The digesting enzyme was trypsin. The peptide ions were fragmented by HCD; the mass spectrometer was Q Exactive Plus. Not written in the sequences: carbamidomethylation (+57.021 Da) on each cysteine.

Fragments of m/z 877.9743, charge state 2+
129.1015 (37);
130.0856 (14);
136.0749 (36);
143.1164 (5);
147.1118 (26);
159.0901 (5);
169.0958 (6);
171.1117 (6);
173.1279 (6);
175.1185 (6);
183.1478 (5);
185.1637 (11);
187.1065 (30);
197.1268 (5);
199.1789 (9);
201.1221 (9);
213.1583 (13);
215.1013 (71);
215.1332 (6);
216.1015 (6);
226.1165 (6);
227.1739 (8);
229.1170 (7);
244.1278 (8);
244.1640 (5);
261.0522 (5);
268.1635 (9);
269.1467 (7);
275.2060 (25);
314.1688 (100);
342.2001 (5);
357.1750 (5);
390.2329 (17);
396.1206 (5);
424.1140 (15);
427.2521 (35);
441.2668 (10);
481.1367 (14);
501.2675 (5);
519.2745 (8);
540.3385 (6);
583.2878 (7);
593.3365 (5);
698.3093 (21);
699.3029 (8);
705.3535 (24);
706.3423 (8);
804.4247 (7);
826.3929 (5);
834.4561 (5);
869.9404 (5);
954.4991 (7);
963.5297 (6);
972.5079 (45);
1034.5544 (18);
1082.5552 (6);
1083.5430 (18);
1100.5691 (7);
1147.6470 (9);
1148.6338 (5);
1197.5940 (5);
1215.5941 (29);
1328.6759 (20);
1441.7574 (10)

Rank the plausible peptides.
DVVLLDQPAVWEDKK (confidence 90%)

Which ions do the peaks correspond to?
b3 (314.1688); b2 (215.1013); y8 (972.5079); y1-H2O (129.1015); b4 (427.2521); a2 (187.1065); y10 (1215.5941); y1 (147.1118); y2 (275.2060); y5 (705.3535); int. PAVWED (698.3093); y11 (1328.6759); y9-NH3 (1083.5430); y3 (390.2329); y1-NH3 (130.0856); int. VL (213.1583); int. VL-CO (185.1637); int. VLLD (441.2668); y12 (1441.7574); int. LL-CO (199.1789); int. PAV (268.1635); int. LD-CO (201.1221); int. LL (227.1739); int. DK (244.1278); y4 (519.2745); y6 (804.4247); int. LD (229.1170); y9 (1100.5691); int. PAVWE (583.2878); y8-H2O (954.4991); int. QP (226.1165); int. AV (171.1117); int. PA (169.0958); b5 (540.3385); y9-H2O (1082.5552); int. LLD (342.2001); int. AV-CO (143.1164); int. LDQ (357.1750); immonium W (159.0901); y4-H2O (501.2675)

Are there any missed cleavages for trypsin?
After K14; 1 in total.

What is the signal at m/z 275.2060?
The ion observed at m/z 275.2060 is y2. It represents the last 2 residues (KK), charge 1+.

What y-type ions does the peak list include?
y1, y2, y3, y4, y5, y6, y8, y9, y10, y11 and y12.